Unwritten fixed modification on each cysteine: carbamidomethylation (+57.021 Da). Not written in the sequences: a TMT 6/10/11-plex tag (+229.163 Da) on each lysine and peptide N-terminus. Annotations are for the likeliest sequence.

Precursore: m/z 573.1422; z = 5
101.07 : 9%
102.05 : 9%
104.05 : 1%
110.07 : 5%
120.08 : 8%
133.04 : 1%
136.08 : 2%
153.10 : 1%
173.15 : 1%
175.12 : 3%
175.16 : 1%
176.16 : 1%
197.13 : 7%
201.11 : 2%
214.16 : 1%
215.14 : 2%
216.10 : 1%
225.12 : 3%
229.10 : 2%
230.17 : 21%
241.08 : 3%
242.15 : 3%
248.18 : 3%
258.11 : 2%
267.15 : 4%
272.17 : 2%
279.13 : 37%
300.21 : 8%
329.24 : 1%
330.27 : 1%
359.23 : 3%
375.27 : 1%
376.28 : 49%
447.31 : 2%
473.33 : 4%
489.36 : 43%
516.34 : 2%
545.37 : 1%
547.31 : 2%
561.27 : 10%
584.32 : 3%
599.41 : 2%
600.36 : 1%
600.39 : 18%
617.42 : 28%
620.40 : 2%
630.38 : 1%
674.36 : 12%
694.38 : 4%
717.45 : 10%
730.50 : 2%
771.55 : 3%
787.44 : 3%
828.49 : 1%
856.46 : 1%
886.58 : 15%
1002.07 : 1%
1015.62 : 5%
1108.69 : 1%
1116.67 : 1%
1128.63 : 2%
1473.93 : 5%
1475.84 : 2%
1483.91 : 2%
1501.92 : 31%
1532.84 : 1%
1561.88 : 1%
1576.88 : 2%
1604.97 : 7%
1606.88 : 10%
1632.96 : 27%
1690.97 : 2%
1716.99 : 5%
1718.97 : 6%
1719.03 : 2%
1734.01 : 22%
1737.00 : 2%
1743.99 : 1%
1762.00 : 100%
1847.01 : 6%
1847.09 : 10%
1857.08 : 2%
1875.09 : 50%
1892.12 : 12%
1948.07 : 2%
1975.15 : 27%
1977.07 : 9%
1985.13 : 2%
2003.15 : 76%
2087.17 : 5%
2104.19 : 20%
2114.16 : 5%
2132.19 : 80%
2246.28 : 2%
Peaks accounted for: [(101.07, "Q immonium"), (102.05, "E immonium"), (104.05, "M immonium"), (214.16, "int LQ-28"), (230.17, "cleaved tag"), (242.15, "int LQ"), (258.11, "int QE"), (376.28, "y1"), (489.36, "y2"), (599.41, "y3-18"), (600.39, "y3-17"), (617.42, "y3"), (730.50, "y4"), (771.55, "b3"), (886.58, "b4"), (1002.07, "b11^2+"), (1015.62, "b5"), (1473.93, "a7"), (1483.91, "b7-18"), (1501.92, "b7"), (1604.97, "a8"), (1632.96, "b8"), (1734.01, "a9"), (1743.99, "b9-18"), (1762.00, "b9"), (1847.09, "a10"), (1857.08, "b10-18"), (1875.09, "b10"), (1975.15, "a11"), (1985.13, "b11-18"), (2003.15, "b11"), (2104.19, "a12"), (2114.16, "b12-18"), (2132.19, "b12")]
Proposed sequence: ALKDEEKMELQEIQLK, probability 0.99
Mods: only the fixed ones | Elemental formula: C116[13C]16H225N25[15N]4O37S | Monoisotopic mass: 2860.6755 Da | Precursor mass error: -0.3 ppm | Explained intensity: 74% | From protein: Tropomyosin alpha-3 chain (TPM3, P06753) | Position in protein: 135-150 | Taxon: Homo sapiens | Neutral mass: 2860.675 Da | Residues whose order the peaks leave open: A1-K3, E6-K7

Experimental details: Material from Homo sapiens was analysed. The sample: material: esophageal biopsy; multiplexed: Barrett's esophagus, paired adjacent normal and non-Barrett's control biopsies. For digestion, trypsin was used. Instrument: Q Exactive HF-X. Where isotope peaks gave a fragment's charge, it was converted to its singly charged m/z.